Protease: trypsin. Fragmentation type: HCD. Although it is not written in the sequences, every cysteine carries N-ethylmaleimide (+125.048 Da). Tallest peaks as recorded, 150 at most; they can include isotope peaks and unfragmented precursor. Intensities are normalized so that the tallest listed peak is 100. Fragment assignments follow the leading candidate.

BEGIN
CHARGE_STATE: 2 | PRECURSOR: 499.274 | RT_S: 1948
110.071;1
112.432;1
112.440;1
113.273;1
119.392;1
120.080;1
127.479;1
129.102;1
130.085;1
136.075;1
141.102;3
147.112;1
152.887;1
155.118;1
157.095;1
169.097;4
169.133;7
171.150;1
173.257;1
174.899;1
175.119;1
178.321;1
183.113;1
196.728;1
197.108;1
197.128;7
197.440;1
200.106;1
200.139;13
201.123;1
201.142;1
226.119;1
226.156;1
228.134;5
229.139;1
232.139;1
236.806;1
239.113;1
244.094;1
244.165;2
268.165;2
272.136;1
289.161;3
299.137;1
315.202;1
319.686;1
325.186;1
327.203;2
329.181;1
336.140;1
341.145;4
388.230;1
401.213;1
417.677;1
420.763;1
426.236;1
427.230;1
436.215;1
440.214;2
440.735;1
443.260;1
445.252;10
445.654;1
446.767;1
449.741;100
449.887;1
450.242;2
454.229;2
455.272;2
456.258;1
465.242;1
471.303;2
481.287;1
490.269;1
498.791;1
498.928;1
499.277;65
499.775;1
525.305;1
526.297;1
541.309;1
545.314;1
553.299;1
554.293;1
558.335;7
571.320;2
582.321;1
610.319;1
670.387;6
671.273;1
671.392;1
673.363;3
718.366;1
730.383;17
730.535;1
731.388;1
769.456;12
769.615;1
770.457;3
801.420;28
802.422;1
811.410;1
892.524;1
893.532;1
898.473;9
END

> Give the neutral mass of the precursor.
The m/z less the proton mass (1.00728), all multiplied by 2, is 996.533 Da.

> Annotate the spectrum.
129.102 is internal GV-CO; 141.102 is internal PA-CO; 157.095 is internal GV; 169.097 is internal PA; 169.133 is a2; 175.119 is y1; 197.128 is b2; 226.119 is internal PAG; 232.139 is y2; 244.094 is internal AGD; 268.165 is b3; 272.136 is y3-NH3; 289.161 is y3; 325.186 is b4; 327.203 is internal IGVG; 341.145 is internal PAGD; 388.230 is y4; 401.213 is y9++; 440.214 is b5; 440.735 is y10-H2O++; 445.252 is y5; 449.741 is y10++; 450.242 is y10++ 13C; 454.229 is internal PAGDI; 490.269 is precursor-H2O++; 499.277 is precursor++; 499.775 is precursor++ 13C; 525.305 is a6; 541.309 is y6-NH3; 553.299 is b6; 558.335 is y6; 582.321 is a7; 610.319 is b7; 673.363 is y7; 730.383 is y8; 731.388 is y8 13C; 801.420 is y9; 802.422 is y9 13C; 898.473 is y10

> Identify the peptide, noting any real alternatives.
VPAGDIGVGGR
Reliability: 99%
Runners-up: none found